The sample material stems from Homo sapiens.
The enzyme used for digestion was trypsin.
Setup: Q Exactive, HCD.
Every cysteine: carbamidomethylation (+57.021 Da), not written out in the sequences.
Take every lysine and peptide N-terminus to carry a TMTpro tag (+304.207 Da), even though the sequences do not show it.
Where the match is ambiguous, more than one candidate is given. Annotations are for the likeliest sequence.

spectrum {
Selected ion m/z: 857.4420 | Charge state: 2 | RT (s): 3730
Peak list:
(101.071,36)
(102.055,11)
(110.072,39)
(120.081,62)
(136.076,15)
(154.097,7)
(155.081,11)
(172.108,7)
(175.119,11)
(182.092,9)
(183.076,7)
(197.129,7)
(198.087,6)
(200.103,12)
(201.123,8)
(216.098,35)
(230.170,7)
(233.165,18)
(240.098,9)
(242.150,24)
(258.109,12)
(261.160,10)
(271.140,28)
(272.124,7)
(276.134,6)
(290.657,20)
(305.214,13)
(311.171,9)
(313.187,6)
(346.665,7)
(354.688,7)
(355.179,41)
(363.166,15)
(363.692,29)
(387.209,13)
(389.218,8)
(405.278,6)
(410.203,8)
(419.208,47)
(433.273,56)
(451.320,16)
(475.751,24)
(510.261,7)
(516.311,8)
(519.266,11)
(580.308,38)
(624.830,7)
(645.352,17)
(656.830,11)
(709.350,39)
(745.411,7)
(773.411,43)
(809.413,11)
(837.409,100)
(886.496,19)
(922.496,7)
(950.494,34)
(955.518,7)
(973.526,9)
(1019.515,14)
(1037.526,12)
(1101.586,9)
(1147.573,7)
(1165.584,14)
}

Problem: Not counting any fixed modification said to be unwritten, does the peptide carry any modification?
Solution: Yes, this peptide carries oxidation on M2.

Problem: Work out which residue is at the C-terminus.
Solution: Alanine, symbol A.

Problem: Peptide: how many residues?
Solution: Length: 12 residues.

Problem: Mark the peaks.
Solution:
b1 +Q	433.27
b2 +M[Oxidation]	580.31
b3 +E	709.35
b4 +Q	837.41
b5 +I	950.49
b6 +S	1037.53
b7 +Q	1165.58
y3-H2O	271.14
y3-NH3	272.12
b2-CH4SO	516.31
b3-CH4SO	645.35
b4-CH4SO	773.41
b5-CH4SO	886.50
b6-CH4SO	973.53
b6-H2O	1019.52
b7-CH4SO	1101.59
b7-H2O	1147.57
a1	405.28
a4	809.41
a5	922.50
LQA internal	313.19
SQF internal	363.17
QFL internal	389.22
Imm-Q	101.07
Imm-E	102.06
Imm-F	120.08
tag ion	305.21

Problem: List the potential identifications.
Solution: QM[Oxidation]EQISQFLQAA
Match probability: 0.99

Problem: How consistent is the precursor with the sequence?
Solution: We calculate m/z 857.4437, so the error is -2.0 ppm.

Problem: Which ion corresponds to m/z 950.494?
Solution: What appears at m/z 950.494 is b5, namely the first 5 residues (QMEQI), charge 1+.